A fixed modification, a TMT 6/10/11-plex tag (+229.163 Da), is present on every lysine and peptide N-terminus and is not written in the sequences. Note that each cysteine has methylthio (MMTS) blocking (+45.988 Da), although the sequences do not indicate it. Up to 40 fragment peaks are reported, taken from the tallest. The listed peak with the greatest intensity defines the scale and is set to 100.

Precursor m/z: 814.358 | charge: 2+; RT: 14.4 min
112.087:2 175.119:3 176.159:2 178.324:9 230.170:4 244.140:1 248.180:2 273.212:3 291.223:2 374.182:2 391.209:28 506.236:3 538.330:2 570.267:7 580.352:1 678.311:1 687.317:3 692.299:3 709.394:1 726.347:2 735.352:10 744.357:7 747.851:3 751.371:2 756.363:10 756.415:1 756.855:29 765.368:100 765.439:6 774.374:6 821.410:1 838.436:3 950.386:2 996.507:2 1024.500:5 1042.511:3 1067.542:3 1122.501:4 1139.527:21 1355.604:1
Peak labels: [(175.12, "y1 +R"), (580.35, "b3 +GHR"), (709.39, "b4 +E"), (838.44, "b5 +E"), (1024.50, "b7 +GE"), (1139.53, "b8 +D"), (570.27, "b8 2+"), (244.14, "y2-H3PO4"), (391.21, "y3-H3PO4"), (506.24, "y4-H3PO4"), (692.30, "y6-H3PO4"), (950.39, "y8-H3PO4"), (821.41, "b5-NH3"), (1122.50, "b8-NH3"), (678.31, "b10-H3PO4 2+"), (996.51, "a7"), (765.37, "precursor-H3PO4 2+"), (112.09, "Imm-R-NH3"), (230.17, "intact tag")]
Top candidate: GHREEGEDFS(ph)R
Match probability: 0.99
Elemental formula: C61[13C]4H100N20[15N]O26P | Bonds covered: 6 of 10 | Protein: Histidine rich calcium binding protein (Hrc, G5E8J6) | Position in protein: 72-82 | Protein's organism: Mus musculus

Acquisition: This one is from Mus musculus. Sample conditions: strain: C57BL/6J; material: quadriceps muscle; extract: TiO2 phosphopeptide enrichment (acetyl-lysine flow-through); sex: male; mixed groups: young, aged, aged + Corylin, pooled reference. Peptides were produced with trypsin as the protease. Instrument: Orbitrap Fusion Lumos.